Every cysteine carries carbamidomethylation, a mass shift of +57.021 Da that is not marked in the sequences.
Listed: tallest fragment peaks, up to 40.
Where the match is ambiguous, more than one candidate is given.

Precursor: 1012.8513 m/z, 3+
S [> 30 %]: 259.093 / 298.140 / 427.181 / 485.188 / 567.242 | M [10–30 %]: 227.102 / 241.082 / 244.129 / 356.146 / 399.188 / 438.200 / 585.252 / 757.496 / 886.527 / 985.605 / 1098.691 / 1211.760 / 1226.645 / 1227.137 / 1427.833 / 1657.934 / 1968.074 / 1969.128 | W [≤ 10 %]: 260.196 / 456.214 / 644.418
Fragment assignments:
- 260.20: y2
- 644.42: y5
- 757.50: y6
- 886.53: y7
- 985.61: y8
- 1098.69: y9
- 1211.76: y10
- 1427.83: y12
- 1657.93: y14
- 1968.07: y18
- 1226.65: y22++
- 456.21: b5
- 585.25: b6
- 438.20: b5-H2O
- 567.24: b6-H2O
- 244.13: AAT internal
- 298.14: PAE internal
- 356.15: EEP internal
- 399.19: TPAE internal
- 427.18: PAEE internal
- 485.19: EEPE internal
- 1227.14: y22++ isotope
Proposed sequence: GTPAEEPEEEPAAATESELLVEIRDLLK - 90%
Mods: none | Formula: C131H214N32O50 | Monoisotopic mass: 3035.5187 Da | Explained intensity: 85% | Cleavages seen: 12 of 27 | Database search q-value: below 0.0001 | Order taken from the database: G1-E5, P7-E10, P11-A14, T15-E16, S17-E18, R24-L26, L27-K28

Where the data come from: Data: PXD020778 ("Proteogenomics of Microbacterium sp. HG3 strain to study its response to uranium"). Sample from Microbacterium sp. The sample: strain: HG3. The digesting enzyme was trypsin. The instrument used was Q Exactive HF.